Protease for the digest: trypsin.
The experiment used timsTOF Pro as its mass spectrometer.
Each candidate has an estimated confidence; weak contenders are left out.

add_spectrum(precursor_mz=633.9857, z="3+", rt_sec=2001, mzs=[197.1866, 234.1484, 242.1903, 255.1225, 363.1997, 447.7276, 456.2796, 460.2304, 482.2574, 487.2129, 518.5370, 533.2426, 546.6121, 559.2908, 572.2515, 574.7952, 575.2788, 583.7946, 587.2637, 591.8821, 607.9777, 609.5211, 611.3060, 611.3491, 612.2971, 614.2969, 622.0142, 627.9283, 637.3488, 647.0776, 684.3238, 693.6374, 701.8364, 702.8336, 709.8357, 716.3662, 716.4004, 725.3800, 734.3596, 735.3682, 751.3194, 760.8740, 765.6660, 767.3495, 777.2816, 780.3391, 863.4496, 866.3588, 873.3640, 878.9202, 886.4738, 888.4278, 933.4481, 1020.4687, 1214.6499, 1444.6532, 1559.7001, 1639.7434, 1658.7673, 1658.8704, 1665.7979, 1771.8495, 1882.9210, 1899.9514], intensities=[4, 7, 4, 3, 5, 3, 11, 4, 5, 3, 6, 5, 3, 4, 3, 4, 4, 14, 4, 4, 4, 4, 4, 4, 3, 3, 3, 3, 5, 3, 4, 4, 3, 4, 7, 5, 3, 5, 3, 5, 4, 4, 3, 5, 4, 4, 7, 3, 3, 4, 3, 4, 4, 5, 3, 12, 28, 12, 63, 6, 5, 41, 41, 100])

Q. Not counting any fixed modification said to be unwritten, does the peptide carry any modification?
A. Nope.

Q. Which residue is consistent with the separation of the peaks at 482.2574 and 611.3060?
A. The two peaks differ by 129.0486; this matches glutamate (E), residue mass 129.0426.

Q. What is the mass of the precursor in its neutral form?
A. It is 1898.935 Da, since (m/z − 1.00728) × 3 gives that value.

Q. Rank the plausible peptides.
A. KIVDYDGNRDLETFSK
Estimated confidence: secure

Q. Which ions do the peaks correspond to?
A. precursor (1899.9514) | y14 (1658.7673) | y15 (1771.8495) | y13 (1559.7001) | y10++ (583.7946) | y12 (1444.6532) | b4 (456.2796) | y2 (234.1484) | b12++ (709.8357) | y4 (482.2574) | b6-H2O (716.3662) | y3-H2O (363.1997) | y10-H2O++ (574.7952) | b2 (242.1903) | y5 (611.3060) | y10-NH3++ (575.2788) | y13++ (780.3391) | b6 (734.3596)

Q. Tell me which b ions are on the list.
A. b2, b4, b6 and b12.

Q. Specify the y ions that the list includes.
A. y2, y4, y5, y10, y12, y13, y14 and y15.

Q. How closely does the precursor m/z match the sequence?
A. Since the calculated m/z is 633.9864, the error works out to -1.1 ppm.